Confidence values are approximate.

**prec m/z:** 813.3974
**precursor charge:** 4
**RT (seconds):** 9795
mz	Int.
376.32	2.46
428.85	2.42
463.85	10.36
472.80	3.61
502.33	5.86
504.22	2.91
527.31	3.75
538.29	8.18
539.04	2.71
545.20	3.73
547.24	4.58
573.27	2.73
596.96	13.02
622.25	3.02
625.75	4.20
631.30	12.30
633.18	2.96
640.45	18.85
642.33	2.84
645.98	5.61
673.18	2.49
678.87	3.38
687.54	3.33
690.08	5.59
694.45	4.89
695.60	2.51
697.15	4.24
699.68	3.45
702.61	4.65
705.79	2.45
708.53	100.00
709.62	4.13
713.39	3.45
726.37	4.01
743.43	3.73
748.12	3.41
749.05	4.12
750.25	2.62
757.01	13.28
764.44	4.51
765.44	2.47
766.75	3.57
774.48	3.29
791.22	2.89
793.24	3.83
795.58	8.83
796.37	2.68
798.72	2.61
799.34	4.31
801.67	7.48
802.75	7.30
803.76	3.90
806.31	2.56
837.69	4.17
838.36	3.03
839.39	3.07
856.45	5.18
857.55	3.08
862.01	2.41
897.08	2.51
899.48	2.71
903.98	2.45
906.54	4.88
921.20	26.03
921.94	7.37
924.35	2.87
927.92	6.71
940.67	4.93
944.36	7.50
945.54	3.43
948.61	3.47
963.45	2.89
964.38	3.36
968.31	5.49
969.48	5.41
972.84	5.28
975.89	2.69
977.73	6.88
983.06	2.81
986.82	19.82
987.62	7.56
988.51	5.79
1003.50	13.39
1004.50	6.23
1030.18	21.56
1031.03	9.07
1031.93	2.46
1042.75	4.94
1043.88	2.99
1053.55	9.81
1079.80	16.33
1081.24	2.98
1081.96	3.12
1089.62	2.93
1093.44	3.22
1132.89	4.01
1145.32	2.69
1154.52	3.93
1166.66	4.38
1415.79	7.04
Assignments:
y7+: 906.54
y8+ +P: 1003.50
y9+ +Y: 1166.66
y15++: 921.20
y16++ +M: 986.82
y17++ +S: 1030.18
y18++ +V: 1079.80
b5+: 774.48
b8+ +TSM: 1093.44
b9++ +V: 596.96
b10++ or y10-H2O++: 640.45
y8+ M+1: 1004.50
Best candidate: [+229.1629]-NEAETTSMVSMPLYAVMYPVFNELER (confidence 0.90)
Precursor error: +0.2 ppm
Matched intensity: 24%
Backbone bonds with an ion: 8 of 25
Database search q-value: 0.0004
Source protein: Programmed cell death protein 10 (PDCD10, Q9BUL8)
Position in protein: 10-35
Taxon: Homo sapiens
Measured neutral mass: 3249.560 Da

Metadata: The biological source of the sample is Homo sapiens. Recorded for this sample: fraction: 17. The peptides come from proteins digested with trypsin. Note that the data were acquired on Orbitrap Fusion Lumos with CID fragmentation. Fragment masses are of low resolution, good to about 0.5 m/z.